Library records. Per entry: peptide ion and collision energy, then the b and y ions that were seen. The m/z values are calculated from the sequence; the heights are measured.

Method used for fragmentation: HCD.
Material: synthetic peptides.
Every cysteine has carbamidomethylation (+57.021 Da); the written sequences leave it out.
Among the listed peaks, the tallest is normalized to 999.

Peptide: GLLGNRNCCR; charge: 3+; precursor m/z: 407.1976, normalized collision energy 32
> 171.113/110 "b2"
> 175.119/120 "y1"
> 335.150/30 "y2"
> 383.166/10 "y5^2"
> 440.187/40 "y6^2"
> 468.698/719 "y7^2"
> 495.180/30 "y3"
> 525.240/999 "y8^2"
> 609.223/80 "y4"

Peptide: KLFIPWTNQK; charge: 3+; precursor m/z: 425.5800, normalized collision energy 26
> 147.113/110 "y1"
> 242.186/60 "b2"
> 245.635/40 "y4^2"
> 275.171/130 "y2"
> 387.201/609 "y6^2"
> 389.214/130 "y3"
> 389.255/190 "b3"
> 490.262/999 "y4"
> 502.339/719 "b4"
> 599.392/260 "b5"
> 676.341/529 "y5"
> 773.394/300 "y6"
> 785.471/30 "b6"
> 886.478/60 "y7"

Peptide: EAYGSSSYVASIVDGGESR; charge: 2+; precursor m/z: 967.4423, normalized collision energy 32
> 175.119/60 "y1"
> 201.087/150 "b2"
> 262.151/190 "y2"
> 364.150/40 "b3"
> 421.172/40 "b4"
> 448.215/20 "y4"
> 460.228/10 "y9^2"
> 505.237/779 "y5"
> 508.204/30 "b5"
> 620.263/270 "y6"
> 682.268/20 "b7"
> 719.332/370 "y7"
> 832.416/200 "y8"
> 845.331/20 "b8"
> 919.448/539 "y9"
> 944.400/20 "b9"
> 990.485/999 "y10"
> 1089.553/589 "y11"
> 1252.617/320 "y12"
> 1339.649/290 "y13"
> 1426.681/260 "y14"
> 1513.713/130 "y15"
> 1570.734/200 "y16"
> 1733.798/30 "y17"

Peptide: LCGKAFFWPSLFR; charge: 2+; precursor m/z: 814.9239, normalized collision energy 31
> 175.119/150 "y1"
> 274.122/420 "b2"
> 322.187/50 "y2"
> 331.143/110 "b3"
> 435.271/30 "y3"
> 459.238/120 "b4"
> 522.303/70 "y4"
> 530.276/330 "b5"
> 619.356/839 "y5"
> 649.856/90 "y10^2"
> 677.344/210 "b6"
> 678.367/320 "y11^2"
> 758.382/370 "y12^2"
> 805.436/649 "y6"
> 824.412/140 "b7"
> 952.504/729 "y7"
> 1010.492/140 "b8"
> 1099.572/839 "y8"
> 1107.544/20 "b9"
> 1170.609/999 "y9"
> 1298.704/80 "y10"
> 1355.726/410 "y11"

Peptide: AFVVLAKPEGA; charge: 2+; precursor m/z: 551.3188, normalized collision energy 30
> 147.076/50 "y2"
> 219.113/999 "b2"
> 318.181/739 "b3"
> 343.198/30 "y7^2"
> 373.172/639 "y4"
> 392.732/10 "y8^2"
> 417.250/190 "b4"
> 501.267/300 "y5"
> 530.334/60 "b5"
> 572.304/480 "y6"
> 601.371/20 "b6"
> 685.388/719 "y7"
> 784.456/589 "y8"
> 883.525/200 "y9"
> 955.561/10 "b9"

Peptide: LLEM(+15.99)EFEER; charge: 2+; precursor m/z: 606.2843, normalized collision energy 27
> 175.119/90 "y1"
> 227.175/559 "b2"
> 304.162/220 "y2"
> 356.218/110 "b3"
> 428.679/80 "y6^2"
> 433.204/230 "y3"
> 493.200/270 "y7^2"
> 503.253/50 "b4"
> 549.742/370 "y8^2"
> 580.273/300 "y4"
> 632.296/30 "b5"
> 709.315/350 "y5"
> 779.364/10 "b6"
> 856.351/440 "y6"
> 908.407/10 "b7"
> 985.393/999 "y7"
> 1098.477/150 "y8"

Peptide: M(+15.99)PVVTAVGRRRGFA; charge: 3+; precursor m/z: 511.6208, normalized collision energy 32
> 245.095/110 "b2"
> 344.164/100 "b3"
> 443.232/20 "b4"
> 450.246/20 "y4"
> 459.773/20 "y8^2"
> 495.291/100 "y9^2"
> 545.815/430 "y10^2"
> 595.349/789 "y11^2"
> 606.347/20 "y5"
> 644.883/669 "y12^2"
> 693.410/999 "y13^2"
> 722.404/20 "b13^2"

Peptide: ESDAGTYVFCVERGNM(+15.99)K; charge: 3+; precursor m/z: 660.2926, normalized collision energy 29
> 147.113/118 "y1"
> 217.082/88 "b2"
> 294.148/59 "y2"
> 332.109/88 "b3"
> 505.231/118 "y8^2"
> 578.766/411 "y9^2"
> 621.314/88 "y5"
> 628.300/411 "y10^2"
> 709.831/646 "y11^2"
> 750.356/88 "y6"
> 760.355/353 "y12^2"
> 788.866/999 "y13^2"
> 824.385/294 "y14^2"
> 849.425/59 "y7"
> 881.898/264 "y15^2"
> 925.414/88 "y16^2"
> 1009.455/147 "y8"
> 1156.524/176 "y9"
> 1255.592/59 "y10"

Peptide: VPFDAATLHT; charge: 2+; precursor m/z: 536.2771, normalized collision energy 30
> 120.066/420 "y1"
> 197.128/150 "b2"
> 257.124/170 "y2"
> 344.197/20 "b3"
> 370.208/30 "y3"
> 438.217/10 "y8^2"
> 459.224/30 "b4"
> 471.256/40 "y4"
> 476.748/60 "b9^2"
> 486.743/999 "y9^2"
> 542.293/60 "y5"
> 601.298/20 "b6"
> 613.330/100 "y6"
> 702.346/10 "b7"
> 728.357/230 "y7"
> 815.430/30 "b8"
> 875.426/210 "y8"
> 972.479/60 "y9"